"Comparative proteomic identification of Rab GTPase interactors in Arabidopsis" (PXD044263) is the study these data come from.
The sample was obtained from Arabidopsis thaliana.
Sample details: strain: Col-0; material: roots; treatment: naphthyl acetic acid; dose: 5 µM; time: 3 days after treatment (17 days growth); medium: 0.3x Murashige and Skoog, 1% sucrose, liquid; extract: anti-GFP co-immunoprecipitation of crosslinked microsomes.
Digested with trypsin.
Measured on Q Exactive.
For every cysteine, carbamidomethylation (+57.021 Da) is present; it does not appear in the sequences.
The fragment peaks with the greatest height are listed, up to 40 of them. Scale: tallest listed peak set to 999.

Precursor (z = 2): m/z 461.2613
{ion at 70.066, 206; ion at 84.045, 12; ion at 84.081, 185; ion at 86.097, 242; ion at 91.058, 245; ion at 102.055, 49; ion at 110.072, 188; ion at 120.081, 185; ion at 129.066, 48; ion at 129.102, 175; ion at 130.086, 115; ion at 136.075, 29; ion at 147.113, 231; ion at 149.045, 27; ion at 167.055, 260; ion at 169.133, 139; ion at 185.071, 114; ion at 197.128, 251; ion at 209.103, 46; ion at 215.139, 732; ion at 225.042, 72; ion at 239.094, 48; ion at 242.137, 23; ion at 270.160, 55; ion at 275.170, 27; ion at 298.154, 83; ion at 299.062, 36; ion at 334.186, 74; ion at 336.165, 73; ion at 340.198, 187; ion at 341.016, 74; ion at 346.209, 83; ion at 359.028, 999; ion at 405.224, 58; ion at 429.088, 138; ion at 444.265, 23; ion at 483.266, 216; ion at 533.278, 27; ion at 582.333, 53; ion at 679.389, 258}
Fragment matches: 215.139 a2; 679.389 y6; 197.128 int. PV; 86.097 Imm-L/I; 147.113 y1; 483.266 y4; 70.066 Imm-P; 110.072 Imm-H; 340.198 y6^2; 84.081 Imm-K-NH3; 129.102 y1-H2O; 169.133 int. PV-CO; 130.086 y1-NH3; 346.209 y3; 334.186 int. PVH; 405.224 int. PVHA; 582.333 y5; 102.055 a1; 209.103 int. HA; 275.170 y2; 242.137 y4^2; 84.045 Imm-E-H2O
Sequence: EIPVHAQK
Conf.: 99%
Modified residues: none
Elemental formula: C41H68N12O12
Error: +0.1 ppm
Share of listed intensity explained: 58%
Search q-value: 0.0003